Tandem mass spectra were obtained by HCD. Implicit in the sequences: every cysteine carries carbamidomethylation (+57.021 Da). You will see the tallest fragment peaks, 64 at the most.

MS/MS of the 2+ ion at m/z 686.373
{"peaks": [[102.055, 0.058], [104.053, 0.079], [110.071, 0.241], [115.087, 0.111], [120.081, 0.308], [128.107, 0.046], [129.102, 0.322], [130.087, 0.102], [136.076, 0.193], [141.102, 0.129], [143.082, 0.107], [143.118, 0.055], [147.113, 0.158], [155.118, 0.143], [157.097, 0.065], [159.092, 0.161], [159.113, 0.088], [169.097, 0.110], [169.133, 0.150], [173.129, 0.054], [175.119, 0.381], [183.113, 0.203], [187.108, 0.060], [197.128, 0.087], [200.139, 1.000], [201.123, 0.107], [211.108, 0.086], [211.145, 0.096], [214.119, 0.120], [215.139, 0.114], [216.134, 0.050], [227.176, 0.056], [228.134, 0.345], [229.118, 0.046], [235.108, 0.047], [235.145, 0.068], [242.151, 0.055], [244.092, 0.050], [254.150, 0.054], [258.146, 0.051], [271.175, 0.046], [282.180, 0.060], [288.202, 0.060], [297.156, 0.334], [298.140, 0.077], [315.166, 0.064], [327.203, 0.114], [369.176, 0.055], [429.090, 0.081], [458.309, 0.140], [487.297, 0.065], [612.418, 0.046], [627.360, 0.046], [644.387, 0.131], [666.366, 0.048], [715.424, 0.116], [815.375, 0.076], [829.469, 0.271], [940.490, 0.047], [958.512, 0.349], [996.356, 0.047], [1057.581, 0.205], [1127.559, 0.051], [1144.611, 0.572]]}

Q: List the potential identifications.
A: NLSVENAWGILR (confidence 0.99)

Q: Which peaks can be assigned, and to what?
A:
m/z 200.139: a2
m/z 1144.611: y10
m/z 175.119: y1
m/z 958.512: y8
m/z 228.134: b2
m/z 297.156: b3-H2O
m/z 829.469: y7
m/z 1057.581: y9
m/z 183.113: LS-H2O internal
m/z 159.092: immonium W
m/z 458.309: y4
m/z 644.387: y5
m/z 715.424: y6
m/z 169.097: SV-H2O internal
m/z 201.123: LS internal
m/z 159.113: SV-CO internal
m/z 211.108: b2-NH3
m/z 298.140: b3-NH3
m/z 315.166: b3
m/z 187.108: SV internal
m/z 288.202: y2
m/z 102.055: immonium E
m/z 227.176: IL internal
m/z 173.129: LS-CO internal
m/z 244.092: EN internal
m/z 627.360: y5-NH3
m/z 271.175: y2-NH3
m/z 229.118: VE internal

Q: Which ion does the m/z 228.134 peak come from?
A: m/z 228.134 = b2; the first 2 residues (NL), charge 1+.

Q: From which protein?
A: Eukaryotic translation initiation factor 3 subunit D (EIF3D, O15371), residues 481 to 492.

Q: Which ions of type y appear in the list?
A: y1, y2, y4, y5, y6, y7, y8, y9 and y10.

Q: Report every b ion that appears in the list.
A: b2 and b3.